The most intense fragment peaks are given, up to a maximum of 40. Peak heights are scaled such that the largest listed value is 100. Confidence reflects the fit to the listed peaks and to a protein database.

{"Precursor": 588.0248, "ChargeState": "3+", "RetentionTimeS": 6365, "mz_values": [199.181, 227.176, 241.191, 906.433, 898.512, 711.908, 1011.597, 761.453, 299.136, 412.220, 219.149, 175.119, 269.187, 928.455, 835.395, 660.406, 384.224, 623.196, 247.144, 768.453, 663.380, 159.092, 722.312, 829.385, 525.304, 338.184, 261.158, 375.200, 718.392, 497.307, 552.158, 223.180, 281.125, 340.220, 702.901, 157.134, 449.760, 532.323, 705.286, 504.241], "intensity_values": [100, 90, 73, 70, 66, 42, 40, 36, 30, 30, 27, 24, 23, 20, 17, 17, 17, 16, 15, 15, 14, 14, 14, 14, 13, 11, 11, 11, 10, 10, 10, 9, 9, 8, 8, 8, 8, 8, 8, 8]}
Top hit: ILLPSNILHTSTAILR
Reliability: almost certain, 99%
Share of listed intensity explained: 56%
Bonds covered: 8 of 15
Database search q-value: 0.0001
From protein: phosphoinositide 5-phosphatase (A0A8R2HQL2)
Species: Bombyx mori
Peak labels: y1 +R = 175.119 | y6 = 660.406 | y7 +T = 761.453 | y8 +H = 898.512 | y8^2 = 449.760 | y9 +L = 1011.597 | y12^2 +SNI = 663.380 | y13^2 +P = 711.908 | y14^2 +L = 768.453 | b2 +IL = 227.176 | y13-18^2 = 702.901 | a2 = 199.181 | internal-PSN-18 = 281.125 | internal-PSN = 299.136 | internal-LPSN = 412.220 | internal-PSNIL = 525.304

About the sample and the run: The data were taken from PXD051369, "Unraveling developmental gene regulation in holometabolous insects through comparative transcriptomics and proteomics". The origin of the sample is Bombyx mori. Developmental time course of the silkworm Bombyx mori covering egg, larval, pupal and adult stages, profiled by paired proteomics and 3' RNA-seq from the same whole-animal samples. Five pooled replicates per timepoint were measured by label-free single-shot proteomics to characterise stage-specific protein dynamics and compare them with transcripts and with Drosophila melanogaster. Recorded for this sample: material: whole animal; time: egg, freshly laid (white); stage: egg. Digestion: trypsin. Instrument: Orbitrap Exploris 480; fragmentation: HCD.